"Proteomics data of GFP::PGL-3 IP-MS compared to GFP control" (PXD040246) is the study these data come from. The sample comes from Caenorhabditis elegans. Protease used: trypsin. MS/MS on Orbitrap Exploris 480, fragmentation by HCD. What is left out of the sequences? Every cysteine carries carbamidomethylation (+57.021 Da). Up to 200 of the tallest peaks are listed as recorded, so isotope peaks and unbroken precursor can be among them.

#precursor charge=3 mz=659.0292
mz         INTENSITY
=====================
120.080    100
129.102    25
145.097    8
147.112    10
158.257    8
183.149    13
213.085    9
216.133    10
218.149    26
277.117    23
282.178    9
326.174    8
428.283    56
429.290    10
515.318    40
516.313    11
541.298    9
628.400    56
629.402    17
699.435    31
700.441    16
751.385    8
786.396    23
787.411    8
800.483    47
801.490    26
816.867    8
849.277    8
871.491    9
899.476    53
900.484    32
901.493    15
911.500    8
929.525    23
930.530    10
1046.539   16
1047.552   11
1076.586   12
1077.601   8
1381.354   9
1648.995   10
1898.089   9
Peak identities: 147.112 y1, 218.149 y2, 428.283 y4, 515.318 y5, 628.400 y6, 699.435 y7, 800.483 y8, 929.525 y9, 1076.586 y10, 216.133 b2, 541.298 b5, 786.396 b8, 899.476 b9, 1046.539 b10, 129.102 y1-H2O, 277.117 internal FE, 282.178 internal PIA, 120.080 immonium F, 429.290 y4 isotope, 629.402 y6 isotope, 700.441 y7 isotope, 801.490 y8 isotope, 900.484 b9 isotope, 901.493 b9 2nd isotope, 930.530 y9 isotope, 1047.552 b10 isotope
Peptide candidates:
1) KSPEVSTGLFETALSPIAK | 99%
Formula: C89H147N21O29 | Calculated monoisotopic mass: 1974.0674 Da | Mass error: -0.8 ppm | Matched intensity: 83% | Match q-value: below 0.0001 | Organism: Caenorhabditis elegans | Order not fixed by the main ion series: K1-S2, P3-V5, S6-G8, P16-I17